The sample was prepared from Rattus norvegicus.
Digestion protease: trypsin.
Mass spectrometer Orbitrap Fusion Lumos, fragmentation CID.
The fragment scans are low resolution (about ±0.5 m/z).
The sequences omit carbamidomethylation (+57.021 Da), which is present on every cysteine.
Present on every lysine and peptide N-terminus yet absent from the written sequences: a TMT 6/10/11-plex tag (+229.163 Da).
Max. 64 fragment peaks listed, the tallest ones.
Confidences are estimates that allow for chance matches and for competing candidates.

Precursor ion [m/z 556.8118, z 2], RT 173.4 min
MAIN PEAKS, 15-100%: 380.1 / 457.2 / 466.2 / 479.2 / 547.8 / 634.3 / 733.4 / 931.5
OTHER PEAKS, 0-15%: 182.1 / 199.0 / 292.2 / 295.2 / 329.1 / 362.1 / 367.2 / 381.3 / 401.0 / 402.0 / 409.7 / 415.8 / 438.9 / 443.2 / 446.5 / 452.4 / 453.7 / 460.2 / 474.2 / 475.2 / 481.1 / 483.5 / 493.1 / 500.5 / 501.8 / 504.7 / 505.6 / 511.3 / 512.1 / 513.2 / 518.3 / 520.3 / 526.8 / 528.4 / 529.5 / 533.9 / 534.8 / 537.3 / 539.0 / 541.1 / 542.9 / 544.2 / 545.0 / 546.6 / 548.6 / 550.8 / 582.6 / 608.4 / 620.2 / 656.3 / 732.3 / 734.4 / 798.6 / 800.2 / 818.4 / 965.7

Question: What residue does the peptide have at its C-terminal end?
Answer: Tyrosine (Y)

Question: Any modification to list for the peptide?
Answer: None to report.

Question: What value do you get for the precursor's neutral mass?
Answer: 1111.609 Da, where the mass equals 2 times (m/z − 1.00728).

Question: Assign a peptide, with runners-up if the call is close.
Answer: QVYIPTY, probability 90%

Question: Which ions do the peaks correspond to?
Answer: 182.1: y1, 362.1: y3-H2O, 380.1: y3, 381.3: y3 M+1, 457.2: b2, 547.8: prec-H2O^2, 620.2: b3, 733.4: b4, 734.4: b4 M+1, 931.5: b6

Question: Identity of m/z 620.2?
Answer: The peak at m/z 620.2 belongs to b3, i.e. the first 3 residues (QVY), charge 1+.

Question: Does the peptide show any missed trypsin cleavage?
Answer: No, none.

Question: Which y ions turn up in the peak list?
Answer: y1 and y3.

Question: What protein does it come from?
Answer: Metastasis-associated gene family, member 2 (Mta2, B2GV01), residues 333 to 339; number of other genes with the same peptide: 1.